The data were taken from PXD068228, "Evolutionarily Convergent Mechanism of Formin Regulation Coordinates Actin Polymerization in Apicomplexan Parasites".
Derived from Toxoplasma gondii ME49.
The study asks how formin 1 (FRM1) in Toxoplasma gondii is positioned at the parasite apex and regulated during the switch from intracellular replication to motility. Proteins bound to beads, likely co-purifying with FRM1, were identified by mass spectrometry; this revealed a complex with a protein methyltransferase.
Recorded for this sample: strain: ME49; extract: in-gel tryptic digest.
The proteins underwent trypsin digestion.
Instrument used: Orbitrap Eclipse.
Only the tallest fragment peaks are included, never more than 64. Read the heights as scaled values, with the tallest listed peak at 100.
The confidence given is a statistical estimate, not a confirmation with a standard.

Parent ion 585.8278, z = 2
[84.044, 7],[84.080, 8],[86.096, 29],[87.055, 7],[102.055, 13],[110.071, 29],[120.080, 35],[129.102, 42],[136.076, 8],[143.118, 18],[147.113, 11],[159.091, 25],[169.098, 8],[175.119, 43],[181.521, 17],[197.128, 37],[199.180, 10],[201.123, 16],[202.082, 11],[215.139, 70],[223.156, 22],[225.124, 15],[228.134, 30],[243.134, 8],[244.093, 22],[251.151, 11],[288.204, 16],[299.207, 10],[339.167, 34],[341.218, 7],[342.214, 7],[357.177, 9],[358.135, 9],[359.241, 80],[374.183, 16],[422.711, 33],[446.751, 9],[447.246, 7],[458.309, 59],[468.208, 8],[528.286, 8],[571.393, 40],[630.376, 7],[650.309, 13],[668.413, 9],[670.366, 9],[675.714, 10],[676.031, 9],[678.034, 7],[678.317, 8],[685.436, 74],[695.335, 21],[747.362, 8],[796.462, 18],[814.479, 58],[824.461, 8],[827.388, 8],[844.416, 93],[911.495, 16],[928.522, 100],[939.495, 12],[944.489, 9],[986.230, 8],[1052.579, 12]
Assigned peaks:
175.12 → y1
288.20 → y2
359.24 → y3
458.31 → y4
571.39 → y5
685.44 → y6
814.48 → y7
928.52 → y8
243.13 → b2
357.18 → b3
342.21 → y3-NH3
668.41 → y6-NH3
796.46 → y7-H2O
911.50 → y8-NH3
225.12 → b2-H2O
339.17 → b3-H2O
468.21 → b4-H2O
695.34 → b6-H2O
102.06 → a1
215.14 → a2
228.13 → int LN
244.09 → int NE
358.14 → int NEN
84.04 → immonium E-H2O
86.10 → immonium L/I
87.06 → immonium N
First choice: ELNENLVALR, secure
Monoisotopic mass: 1169.6404 Da
Precursor mass error: +0.5 ppm
Share of listed intensity explained: 57%
Backbone bonds with an ion: 8 of 9
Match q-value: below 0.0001
Measured neutral mass: 1169.641 Da